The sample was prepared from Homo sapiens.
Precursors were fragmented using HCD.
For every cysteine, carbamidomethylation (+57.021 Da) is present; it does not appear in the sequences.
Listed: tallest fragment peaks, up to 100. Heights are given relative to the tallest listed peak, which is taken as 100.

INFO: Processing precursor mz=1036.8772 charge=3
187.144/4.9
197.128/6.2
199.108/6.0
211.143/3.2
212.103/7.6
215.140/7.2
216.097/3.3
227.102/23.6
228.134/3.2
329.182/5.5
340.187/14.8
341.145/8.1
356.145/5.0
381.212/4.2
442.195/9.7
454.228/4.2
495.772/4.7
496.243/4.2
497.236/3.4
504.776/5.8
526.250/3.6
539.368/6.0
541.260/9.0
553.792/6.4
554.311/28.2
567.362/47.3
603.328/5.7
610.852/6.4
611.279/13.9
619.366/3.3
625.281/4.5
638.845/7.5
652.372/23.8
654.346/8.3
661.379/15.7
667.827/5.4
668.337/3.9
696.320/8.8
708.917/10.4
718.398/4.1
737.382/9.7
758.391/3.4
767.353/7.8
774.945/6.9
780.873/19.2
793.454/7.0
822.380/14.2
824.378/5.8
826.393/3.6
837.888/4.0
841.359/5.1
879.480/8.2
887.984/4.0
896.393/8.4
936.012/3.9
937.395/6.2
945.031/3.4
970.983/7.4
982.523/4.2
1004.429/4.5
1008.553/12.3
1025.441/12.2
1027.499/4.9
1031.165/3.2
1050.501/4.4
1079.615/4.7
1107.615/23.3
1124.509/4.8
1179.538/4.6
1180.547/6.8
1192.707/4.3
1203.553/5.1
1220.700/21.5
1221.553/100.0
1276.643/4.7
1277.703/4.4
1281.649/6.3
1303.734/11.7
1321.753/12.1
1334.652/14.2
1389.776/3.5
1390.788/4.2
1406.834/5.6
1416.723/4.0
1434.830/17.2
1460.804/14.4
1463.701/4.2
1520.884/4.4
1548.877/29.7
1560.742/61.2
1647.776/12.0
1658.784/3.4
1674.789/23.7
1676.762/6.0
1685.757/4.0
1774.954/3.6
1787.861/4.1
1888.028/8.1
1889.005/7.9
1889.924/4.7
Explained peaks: 381.212 = y3, 496.243 = y4, 625.281 = y5, 696.320 = y6, 767.353 = y7, 896.393 = y8, 1025.441 = y9, 1124.509 = y10, 1221.553 = y11, 611.279 = y11²⁺, 1334.652 = y12, 667.827 = y12²⁺, 1463.701 = y13, 1560.742 = y14, 780.873 = y14²⁺, 1674.789 = y15, 837.888 = y15²⁺, 1787.861 = y16, 567.362 = b5, 793.454 = b7, 1008.553 = b9, 504.776 = b9²⁺, 1107.615 = b10, 554.311 = b10²⁺, 1220.700 = b11, 610.852 = b11²⁺, 1321.753 = b12, 661.379 = b12²⁺, 1434.830 = b13, 1548.877 = b14, 774.945 = b14²⁺, 1774.954 = b16, 887.984 = b16²⁺, 1888.028 = b17, 1203.553 = y11-H2O, 495.772 = b9-H2O²⁺, 1303.734 = b12-H2O, 652.372 = b12-H2O²⁺, 708.917 = b13-H2O²⁺, 879.480 = b16-NH3²⁺, 936.012 = b17-NH3²⁺, 539.368 = a5, 1079.615 = a10, 1192.707 = a11, 1406.834 = a13, 1520.884 = a14, 187.144 = int IT-CO, 197.128 = int PV, 199.108 = int PE-CO, 211.143 = int LP, 212.103 = int NP, 215.140 = int IT, 216.097 = int SQ, 227.102 = int PE, 228.134 = int QV, 329.182 = int TIN, 340.187 = int IPE, 341.145 = int NPE, 442.195 = int PESQ, 454.228 = int INPE, 526.250 = int PVEEA, 541.260 = int PESQV, 654.346 = int PESQVI
Possible peptides:
  SRLPIPESQVITINPELPVEEAAEDYAK - very high
Modifications: none
Molecular formula: C138H222N34O47
Calculated monoisotopic mass: 3107.6027 Da
Explained intensity: 79%
Bond coverage: 19 of 27
Protein match: 6-phosphogluconolactonase (PGLS, O95336)
Neutral mass: 3107.610 Da